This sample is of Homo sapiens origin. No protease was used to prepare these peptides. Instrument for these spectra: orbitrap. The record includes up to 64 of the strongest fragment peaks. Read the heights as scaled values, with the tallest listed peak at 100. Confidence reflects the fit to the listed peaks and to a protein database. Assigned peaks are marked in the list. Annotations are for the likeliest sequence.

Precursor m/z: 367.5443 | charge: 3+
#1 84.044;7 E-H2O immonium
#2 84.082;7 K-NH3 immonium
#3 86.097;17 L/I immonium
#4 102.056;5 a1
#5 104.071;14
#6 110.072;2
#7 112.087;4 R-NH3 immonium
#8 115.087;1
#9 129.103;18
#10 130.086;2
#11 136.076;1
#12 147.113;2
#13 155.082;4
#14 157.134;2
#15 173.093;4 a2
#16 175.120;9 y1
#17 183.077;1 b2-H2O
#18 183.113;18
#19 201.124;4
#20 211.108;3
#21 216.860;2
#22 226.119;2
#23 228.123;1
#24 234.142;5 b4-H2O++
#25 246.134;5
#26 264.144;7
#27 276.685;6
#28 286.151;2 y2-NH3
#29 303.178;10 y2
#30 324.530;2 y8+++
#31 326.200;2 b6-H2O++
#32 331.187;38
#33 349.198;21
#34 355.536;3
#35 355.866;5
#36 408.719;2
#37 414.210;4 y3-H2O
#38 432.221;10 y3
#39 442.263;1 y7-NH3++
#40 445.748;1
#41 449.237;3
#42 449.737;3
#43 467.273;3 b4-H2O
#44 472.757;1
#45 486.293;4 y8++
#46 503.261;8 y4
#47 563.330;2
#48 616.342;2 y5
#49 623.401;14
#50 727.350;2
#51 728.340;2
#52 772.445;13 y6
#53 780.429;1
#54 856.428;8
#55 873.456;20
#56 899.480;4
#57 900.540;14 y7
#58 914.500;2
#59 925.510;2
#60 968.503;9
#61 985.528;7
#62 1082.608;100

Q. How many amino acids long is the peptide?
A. 9 residues in total.

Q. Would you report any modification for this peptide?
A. None.

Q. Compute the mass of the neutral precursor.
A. By the relation M = (m/z − 1.00728) × 3, M is 1099.611 Da.

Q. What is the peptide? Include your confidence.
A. EAKRLAEQR (99%)